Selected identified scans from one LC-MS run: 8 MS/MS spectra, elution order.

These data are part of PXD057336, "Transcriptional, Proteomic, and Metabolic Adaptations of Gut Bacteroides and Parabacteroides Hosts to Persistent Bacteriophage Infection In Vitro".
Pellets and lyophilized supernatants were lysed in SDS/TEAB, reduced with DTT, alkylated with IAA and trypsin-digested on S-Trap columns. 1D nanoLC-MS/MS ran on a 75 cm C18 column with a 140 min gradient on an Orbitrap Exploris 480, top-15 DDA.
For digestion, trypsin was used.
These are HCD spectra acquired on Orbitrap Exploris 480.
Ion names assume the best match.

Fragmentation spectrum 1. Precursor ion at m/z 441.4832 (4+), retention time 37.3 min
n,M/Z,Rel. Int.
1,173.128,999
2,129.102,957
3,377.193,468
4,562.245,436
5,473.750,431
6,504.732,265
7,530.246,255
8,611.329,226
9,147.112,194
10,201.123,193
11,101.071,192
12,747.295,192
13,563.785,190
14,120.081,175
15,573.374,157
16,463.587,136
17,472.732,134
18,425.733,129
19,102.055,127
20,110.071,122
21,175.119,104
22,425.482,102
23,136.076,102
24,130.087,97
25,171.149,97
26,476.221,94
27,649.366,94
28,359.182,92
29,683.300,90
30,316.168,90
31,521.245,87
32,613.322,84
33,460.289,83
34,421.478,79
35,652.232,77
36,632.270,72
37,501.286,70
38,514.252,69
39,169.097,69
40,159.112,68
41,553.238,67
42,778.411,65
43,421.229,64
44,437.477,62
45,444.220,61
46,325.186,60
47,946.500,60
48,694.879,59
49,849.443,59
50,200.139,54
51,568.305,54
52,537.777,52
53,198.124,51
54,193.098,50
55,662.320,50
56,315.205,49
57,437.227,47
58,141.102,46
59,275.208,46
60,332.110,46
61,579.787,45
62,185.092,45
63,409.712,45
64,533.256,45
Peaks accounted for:
ion	m/z
imm. E	102.055
y1	175.119
y9+++	316.168
y6++	325.186
prec-CH4SO++++	425.482
prec-CH4SO++++ 13C	425.733
prec-NH3++++	437.227
prec-NH3++++ 13C	437.477
y13+++	463.587
y9++	473.750
y14+++	501.286
y6	649.366
y13++	694.879
y7	778.411
y8	849.443
y9	946.500
Assignment: M(ox)NLSNLKPAEGSTKTR
Chance of being right: 90%
Lower-ranked matches: none in contention
Theoretical neutral mass: 1761.9043 Da; Bonds covered: 7 of 15

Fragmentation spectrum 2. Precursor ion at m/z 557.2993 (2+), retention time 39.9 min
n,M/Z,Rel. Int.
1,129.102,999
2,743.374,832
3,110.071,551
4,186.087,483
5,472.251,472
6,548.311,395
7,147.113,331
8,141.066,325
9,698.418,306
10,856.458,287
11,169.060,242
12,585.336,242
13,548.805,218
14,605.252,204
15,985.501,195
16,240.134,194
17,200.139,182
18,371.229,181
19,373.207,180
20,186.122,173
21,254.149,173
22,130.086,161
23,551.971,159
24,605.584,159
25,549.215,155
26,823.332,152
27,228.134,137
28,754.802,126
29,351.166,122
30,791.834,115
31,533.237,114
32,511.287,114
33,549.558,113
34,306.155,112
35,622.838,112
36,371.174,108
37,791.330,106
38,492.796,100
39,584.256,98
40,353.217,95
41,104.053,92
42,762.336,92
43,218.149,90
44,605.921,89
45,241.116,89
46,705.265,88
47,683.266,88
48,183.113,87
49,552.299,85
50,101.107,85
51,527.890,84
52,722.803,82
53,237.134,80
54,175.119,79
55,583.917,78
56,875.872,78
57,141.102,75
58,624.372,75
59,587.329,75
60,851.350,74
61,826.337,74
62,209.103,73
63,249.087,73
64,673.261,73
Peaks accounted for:
ion	m/z
a1	101.107
y1-H2O	129.102
y1-NH3	130.086
y1	147.113
b2-H2O	240.134
b2-NH3	241.116
b3-H2O	353.217
PIC(cam) internal	371.174
b3	371.229
y3	373.207
y4	533.237
y6	743.374
y7	856.458
y8	985.501
Assignment: KEIPIC(cam)PEK
Chance of being right: 99%
Lower-ranked matches: none in contention
Theoretical neutral mass: 1112.5900 Da; Bonds covered: 6 of 8

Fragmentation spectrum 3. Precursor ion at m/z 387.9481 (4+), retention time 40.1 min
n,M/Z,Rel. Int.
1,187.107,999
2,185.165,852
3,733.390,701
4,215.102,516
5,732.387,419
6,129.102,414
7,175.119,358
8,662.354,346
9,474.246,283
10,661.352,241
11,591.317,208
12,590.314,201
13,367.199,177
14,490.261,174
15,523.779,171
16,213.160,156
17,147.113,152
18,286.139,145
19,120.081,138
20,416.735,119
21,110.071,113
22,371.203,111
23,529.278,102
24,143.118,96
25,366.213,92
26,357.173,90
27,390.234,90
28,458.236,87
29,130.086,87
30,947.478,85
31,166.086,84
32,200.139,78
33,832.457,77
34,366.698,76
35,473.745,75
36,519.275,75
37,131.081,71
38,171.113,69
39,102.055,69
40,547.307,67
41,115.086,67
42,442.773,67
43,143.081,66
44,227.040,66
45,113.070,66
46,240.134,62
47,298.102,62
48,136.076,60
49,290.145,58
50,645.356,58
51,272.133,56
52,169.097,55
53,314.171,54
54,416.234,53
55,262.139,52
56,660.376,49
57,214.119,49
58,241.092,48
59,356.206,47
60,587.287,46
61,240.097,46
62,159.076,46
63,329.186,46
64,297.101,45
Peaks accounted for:
ion	m/z
imm. E	102.055
imm. H	110.071
a2	131.081
b2	159.076
y1	175.119
y2-H2O	272.133
y2	290.145
y3-H2O	371.203
y4	490.261
Assignment: GTEEVHVHAVTVDR
Chance of being right: 90%
Lower-ranked matches: none in contention
Theoretical neutral mass: 1547.7692 Da; Bonds covered: 4 of 13
Likely co-fragmented peptide: LVDVAAAEKDK, charge 3, m/z 386.88; its peaks: y1 147.113, b2 213.160, y2 262.139, y3 390.234, y4 519.275, y5 590.314, y6 661.352, y7 732.387

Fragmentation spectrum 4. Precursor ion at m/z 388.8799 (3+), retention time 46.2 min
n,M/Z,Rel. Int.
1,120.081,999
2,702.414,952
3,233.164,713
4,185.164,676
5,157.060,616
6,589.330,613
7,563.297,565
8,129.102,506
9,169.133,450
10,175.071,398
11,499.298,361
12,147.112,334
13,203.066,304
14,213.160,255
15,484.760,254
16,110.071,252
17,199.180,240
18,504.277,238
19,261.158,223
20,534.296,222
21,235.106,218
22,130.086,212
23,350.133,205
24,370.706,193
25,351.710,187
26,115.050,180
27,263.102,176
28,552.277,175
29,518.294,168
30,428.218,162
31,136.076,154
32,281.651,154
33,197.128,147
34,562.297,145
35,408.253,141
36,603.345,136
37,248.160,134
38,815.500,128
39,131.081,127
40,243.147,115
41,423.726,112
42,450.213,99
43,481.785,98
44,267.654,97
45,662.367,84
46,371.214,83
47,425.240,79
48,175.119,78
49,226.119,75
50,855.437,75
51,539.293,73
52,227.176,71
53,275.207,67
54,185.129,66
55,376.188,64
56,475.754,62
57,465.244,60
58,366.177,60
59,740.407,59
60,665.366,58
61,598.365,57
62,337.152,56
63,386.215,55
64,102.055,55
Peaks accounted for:
ion	m/z
imm. E	102.055
imm. F	120.081
y1-H2O	129.102
y1-NH3	130.086
y1	147.112
a2	175.071
b2	203.066
y2	275.207
b3	350.133
y6++	351.710
DFI internal	376.188
y7++	408.253
y8++	481.785
y4	518.294
y9++	539.293
y5	589.330
y6	702.414
y7	815.500
Assignment: SDFILAENKK
Chance of being right: 99%
Lower-ranked matches: none in contention
Theoretical neutral mass: 1163.6186 Da; Bonds covered: 8 of 9

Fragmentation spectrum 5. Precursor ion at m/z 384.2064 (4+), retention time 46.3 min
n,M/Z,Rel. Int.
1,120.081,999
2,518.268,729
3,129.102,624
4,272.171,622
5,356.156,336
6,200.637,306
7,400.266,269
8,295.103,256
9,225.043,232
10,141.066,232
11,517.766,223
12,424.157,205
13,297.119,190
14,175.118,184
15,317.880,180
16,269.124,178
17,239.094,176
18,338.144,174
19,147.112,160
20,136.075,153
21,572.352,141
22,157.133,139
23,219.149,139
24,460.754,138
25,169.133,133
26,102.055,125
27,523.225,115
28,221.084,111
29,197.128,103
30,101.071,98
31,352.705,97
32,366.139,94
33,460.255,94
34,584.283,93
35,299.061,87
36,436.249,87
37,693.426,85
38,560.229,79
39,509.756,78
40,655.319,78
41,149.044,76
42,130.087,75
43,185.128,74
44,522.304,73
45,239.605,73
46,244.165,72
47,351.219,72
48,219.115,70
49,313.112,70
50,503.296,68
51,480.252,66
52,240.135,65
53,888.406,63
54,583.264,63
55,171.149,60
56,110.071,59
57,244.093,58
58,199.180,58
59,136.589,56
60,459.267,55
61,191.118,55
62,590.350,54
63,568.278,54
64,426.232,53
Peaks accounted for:
ion	m/z
imm. E	102.055
imm. F	120.081
y2++	136.589
y1	175.118
y2	272.171
y8++	480.252
Assignment: KVFAEKPAEFDPR
Chance of being right: 90%
Lower-ranked matches: none in contention
Theoretical neutral mass: 1532.7987 Da; Bonds covered: 3 of 12

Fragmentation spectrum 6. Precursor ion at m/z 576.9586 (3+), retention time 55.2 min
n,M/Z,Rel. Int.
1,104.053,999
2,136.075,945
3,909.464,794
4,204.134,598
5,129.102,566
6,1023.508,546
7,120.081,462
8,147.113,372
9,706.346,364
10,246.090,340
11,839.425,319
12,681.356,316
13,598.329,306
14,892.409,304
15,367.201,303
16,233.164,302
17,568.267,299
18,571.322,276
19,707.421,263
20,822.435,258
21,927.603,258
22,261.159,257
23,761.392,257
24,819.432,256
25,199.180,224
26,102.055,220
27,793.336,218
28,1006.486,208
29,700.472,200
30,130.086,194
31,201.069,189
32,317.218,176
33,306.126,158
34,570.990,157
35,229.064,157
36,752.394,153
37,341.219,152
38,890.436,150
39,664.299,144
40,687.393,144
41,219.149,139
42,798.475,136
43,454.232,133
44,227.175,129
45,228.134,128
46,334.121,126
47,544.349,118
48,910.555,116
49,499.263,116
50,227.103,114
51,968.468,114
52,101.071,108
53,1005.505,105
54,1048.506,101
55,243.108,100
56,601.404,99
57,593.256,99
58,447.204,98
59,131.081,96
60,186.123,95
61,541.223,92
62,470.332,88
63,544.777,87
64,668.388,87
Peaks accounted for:
ion	m/z
imm. E	102.055
y1-H2O	129.102
y1-NH3	130.086
imm. Y	136.075
y1	147.113
y2-H2O	186.123
y2	204.134
b2	228.134
y3	367.201
y4	454.232
b4	499.263
y5	568.267
b5	598.329
y6	681.356
y7	752.394
b6	761.392
y8	839.425
b7	890.436
y9	968.468
b9	1048.506
Assignment: LNRDVYESALNSYGK
Chance of being right: 99%
Lower-ranked matches: none in contention
Theoretical neutral mass: 1727.8479 Da; Bonds covered: 12 of 14
Likely co-fragmented peptide: ILNIVVVQKK, charge 2, m/z 577.39; its peaks: b2 227.175, b3 341.219, y5 601.404, y6 700.472, y8 927.603

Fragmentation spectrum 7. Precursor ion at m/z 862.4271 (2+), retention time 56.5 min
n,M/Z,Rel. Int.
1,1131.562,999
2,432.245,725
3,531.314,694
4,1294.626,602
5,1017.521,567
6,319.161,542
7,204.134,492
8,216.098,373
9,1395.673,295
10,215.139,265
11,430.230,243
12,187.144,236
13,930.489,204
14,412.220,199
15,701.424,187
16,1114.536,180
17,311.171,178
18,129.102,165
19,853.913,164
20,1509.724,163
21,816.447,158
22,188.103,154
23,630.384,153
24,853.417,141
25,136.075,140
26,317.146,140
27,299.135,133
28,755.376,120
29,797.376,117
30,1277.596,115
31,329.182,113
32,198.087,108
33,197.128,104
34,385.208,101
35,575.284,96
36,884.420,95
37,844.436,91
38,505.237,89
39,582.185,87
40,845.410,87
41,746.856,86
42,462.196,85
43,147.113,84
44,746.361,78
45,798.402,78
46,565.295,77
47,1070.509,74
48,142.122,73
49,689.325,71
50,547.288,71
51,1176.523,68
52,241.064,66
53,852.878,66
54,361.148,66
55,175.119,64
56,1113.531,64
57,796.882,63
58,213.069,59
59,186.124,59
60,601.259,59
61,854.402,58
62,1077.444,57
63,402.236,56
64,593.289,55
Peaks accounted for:
ion	m/z
y1-H2O	129.102
imm. Y	136.075
y1	147.113
y2-H2O	186.124
a2	187.144
TN-CO internal	188.103
b2-H2O	197.128
TN-H2O internal	198.087
y2	204.134
b2	215.139
TN internal	216.098
TNT-H2O internal	299.135
b3-H2O	311.171
TNT internal	317.146
y3	319.161
b3	329.182
DAVV internal	385.208
a4	402.236
b4-H2O	412.220
b4	430.230
y4	432.245
y5	531.314
a5	565.295
b5-H2O	575.284
b5	593.289
y6	630.384
b6-H2O	689.325
y7	701.424
y14-H2O++	746.361
y14-NH3++	746.856
y15-H2O++	796.882
y15-NH3++	797.376
y8	816.447
prec-H2O++	853.417
prec-NH3++	853.913
y9	930.489
y10	1017.521
b10-NH3	1077.444
y11-NH3	1114.536
y11	1131.562
b11-NH3	1176.523
y12-NH3	1277.596
y12	1294.626
y13	1395.673
y14	1509.724
Assignment: ITNTYNSNDAVVLDGK
Chance of being right: 99%
Lower-ranked matches: none in contention
Theoretical neutral mass: 1722.8424 Da; Bonds covered: 14 of 15

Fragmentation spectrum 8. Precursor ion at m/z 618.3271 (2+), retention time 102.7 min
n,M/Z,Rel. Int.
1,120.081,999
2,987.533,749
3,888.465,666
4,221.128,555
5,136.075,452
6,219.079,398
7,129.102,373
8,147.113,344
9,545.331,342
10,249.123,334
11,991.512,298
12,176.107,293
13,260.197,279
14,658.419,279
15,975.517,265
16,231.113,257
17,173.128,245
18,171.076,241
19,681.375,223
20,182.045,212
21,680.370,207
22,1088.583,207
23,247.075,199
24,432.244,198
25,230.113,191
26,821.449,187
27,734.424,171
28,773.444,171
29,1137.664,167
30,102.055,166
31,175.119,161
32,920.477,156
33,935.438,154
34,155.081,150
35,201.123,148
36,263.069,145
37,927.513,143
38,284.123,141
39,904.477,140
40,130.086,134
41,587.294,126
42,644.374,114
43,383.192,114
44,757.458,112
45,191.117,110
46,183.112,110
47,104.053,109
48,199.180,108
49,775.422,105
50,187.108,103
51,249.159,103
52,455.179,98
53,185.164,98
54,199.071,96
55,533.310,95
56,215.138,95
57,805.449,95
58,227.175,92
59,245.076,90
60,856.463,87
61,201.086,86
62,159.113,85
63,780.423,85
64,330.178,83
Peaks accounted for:
ion	m/z
imm. F	120.081
y1-H2O	129.102
y1-NH3	130.086
y1	147.113
a2	221.128
b2-H2O	231.113
b2	249.123
y2	260.197
b3-H2O	330.178
y5	545.331
y6	658.419
y7	773.444
y8	888.465
y9	987.533
y10	1088.583
Assignment: FTVDDIGDLLK
Chance of being right: 99%
Lower-ranked matches: none in contention
Theoretical neutral mass: 1234.6445 Da; Bonds covered: 8 of 10